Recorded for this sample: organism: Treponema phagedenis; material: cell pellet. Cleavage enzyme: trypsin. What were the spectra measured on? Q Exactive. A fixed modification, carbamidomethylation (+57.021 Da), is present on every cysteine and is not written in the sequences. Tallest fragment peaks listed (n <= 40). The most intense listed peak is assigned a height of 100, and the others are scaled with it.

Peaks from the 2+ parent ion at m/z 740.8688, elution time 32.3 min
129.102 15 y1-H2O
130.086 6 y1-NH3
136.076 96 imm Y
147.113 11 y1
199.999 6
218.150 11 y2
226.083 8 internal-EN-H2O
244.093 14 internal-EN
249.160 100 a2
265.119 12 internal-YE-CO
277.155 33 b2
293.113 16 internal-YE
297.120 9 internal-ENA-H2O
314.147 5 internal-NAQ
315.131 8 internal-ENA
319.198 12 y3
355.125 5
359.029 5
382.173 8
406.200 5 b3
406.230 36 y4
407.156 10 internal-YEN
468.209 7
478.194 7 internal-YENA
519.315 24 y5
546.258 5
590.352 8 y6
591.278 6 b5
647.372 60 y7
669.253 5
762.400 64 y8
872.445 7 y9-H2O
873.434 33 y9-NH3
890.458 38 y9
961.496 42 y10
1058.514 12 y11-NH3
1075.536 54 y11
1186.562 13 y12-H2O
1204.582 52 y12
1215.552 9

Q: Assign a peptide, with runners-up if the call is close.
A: {"IYENAQDGALSTAK": 0.99}

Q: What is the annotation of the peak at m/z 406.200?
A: m/z 406.200 is b3: the first 3 residues (IYE), charge 1+.

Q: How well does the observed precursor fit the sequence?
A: Error +1.7 ppm vs. calculated m/z 740.8675.

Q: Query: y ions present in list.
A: y1, y2, y3, y4, y5, y6, y7, y8, y9, y10, y11 and y12.